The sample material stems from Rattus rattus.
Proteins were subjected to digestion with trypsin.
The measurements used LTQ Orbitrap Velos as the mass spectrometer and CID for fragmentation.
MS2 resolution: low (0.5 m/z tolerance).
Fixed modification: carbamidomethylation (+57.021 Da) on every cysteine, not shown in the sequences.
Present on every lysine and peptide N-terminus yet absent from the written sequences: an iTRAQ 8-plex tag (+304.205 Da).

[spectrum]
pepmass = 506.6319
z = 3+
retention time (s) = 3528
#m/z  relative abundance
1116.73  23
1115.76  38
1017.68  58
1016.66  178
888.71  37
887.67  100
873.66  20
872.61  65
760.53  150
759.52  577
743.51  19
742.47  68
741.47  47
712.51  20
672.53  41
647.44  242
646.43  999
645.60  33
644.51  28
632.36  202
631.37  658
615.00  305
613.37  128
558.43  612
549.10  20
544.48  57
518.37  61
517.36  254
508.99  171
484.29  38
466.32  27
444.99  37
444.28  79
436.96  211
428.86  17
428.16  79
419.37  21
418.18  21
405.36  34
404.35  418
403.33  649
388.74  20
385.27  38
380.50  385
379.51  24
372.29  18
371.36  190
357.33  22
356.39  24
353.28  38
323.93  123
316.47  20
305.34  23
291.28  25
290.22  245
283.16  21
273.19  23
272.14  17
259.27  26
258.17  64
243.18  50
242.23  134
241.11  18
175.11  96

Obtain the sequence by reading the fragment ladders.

The precursor appears at m/z 506.6319 with charge 3+; its neutral mass is 1516.874 Da.

The y-ion series, read from the C-terminus, with a start of 19.018 (water plus a proton):
y1 175.11: +156.09 = R
y2 290.22: +115.11 = D
y3 403.33: +113.11 = L/I
y5 631.37: +228.04 = a mass that would fit D + L/I, or E + V, or M + P, or N + N
y7 872.61: +241.24 = a mass that would fit L/I + Q
Delta (MH+ - last y): 645.27 = an unread stretch

We read the b series from the N-terminus, starting from a proton (1.007):
b2 517.36: +516.35 = a mass that would fit D + P, or L/I + V, after taking off the terminal +304.21
b3 646.43: +129.07 = E
b5 887.67: +241.24 = a mass that would fit L/I + Q
b6 1016.66: +128.99 = E
b7 1115.76: +99.10 = V
MH+ less water exceeds the last b ion by 384.11, corresponding to an unread stretch

Result: <gap 516.35>E<gap 241.24>EVLDR, incomplete where a mass is shown. Each L may be isoleucine.

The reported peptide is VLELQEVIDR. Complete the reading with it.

- [iTRAQ8plex]-VL: calculated 516.358, observed 516.35
- LQ: calculated 241.143, observed 241.24
The whole peptide comes to 1516.877 Da, against 1516.874 measured.

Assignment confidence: near certain
Peak annotations: [(646.43, "b3+"), (631.37, "y5+"), (403.33, "y3+"), (759.52, "b4+ or y6+"), (380.50, "y6++"), (615.00, "b8++"), (517.36, "b2+"), (290.22, "y2+"), (647.44, "b3+ iso1"), (436.96, "y7++"), (632.36, "y5+ iso1"), (371.36, "y6-H2O++"), (1016.66, "b6+"), (508.99, "b6++"), (613.37, "y5-H2O+"), (323.93, "b3++"), (887.67, "b5+"), (175.11, "y1+"), (444.28, "b5++"), (872.61, "y7+"), (518.37, "b2+ iso1"), (1017.68, "b6+ iso1"), (672.53, "b9++"), (1115.76, "b7+"), (385.27, "y3-H2O+"), (484.29, "y4-H2O+"), (888.71, "b5+ iso1"), (1116.73, "b7+ iso1"), (273.19, "y2-NH3+"), (316.47, "y5++"), (873.66, "y7+ iso1")]